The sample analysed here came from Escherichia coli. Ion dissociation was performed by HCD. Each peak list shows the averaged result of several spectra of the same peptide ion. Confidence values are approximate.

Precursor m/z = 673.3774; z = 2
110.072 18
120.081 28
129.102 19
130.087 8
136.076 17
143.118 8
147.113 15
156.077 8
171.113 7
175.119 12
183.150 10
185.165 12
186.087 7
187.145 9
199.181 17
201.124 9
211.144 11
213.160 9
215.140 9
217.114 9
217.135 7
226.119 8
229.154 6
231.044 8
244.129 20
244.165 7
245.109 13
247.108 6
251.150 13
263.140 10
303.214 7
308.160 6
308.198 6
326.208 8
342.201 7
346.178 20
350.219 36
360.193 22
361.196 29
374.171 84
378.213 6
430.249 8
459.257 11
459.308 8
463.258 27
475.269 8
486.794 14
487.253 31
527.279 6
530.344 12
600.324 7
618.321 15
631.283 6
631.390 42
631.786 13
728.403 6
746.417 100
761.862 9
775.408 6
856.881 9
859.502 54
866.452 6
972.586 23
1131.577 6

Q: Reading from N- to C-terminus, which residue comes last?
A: Lysine (K)

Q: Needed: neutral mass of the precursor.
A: 1344.740 Da. Working: subtract the proton mass 1.00728 from the m/z, then multiply by 2.

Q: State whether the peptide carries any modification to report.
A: Yes, the following: cyclisation to pyroglutamate on E1.

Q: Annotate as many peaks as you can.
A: y_1-H2O (129.102); y_1-NH3 (130.087); imm(Y) (136.076); y_1 (147.113); internal VL-CO (185.165); internal VL (213.160); a_2 (247.108); internal YV (263.140); y_2 (303.214); internal LID (342.201); a_3 (346.178); b_3 (374.171); y_8++ (430.249); a_4 (459.257); y_4 (459.308); y_9++ (486.794); b_4 (487.253); y_5 (530.344); y_6 (631.390); y_7-H2O (728.403); y_7 (746.417); y_8 (859.502); y_9 (972.586)

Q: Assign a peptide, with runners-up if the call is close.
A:
#1 E(pyro)YVLIDTAGVRK 0.99

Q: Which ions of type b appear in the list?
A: b3 and b4.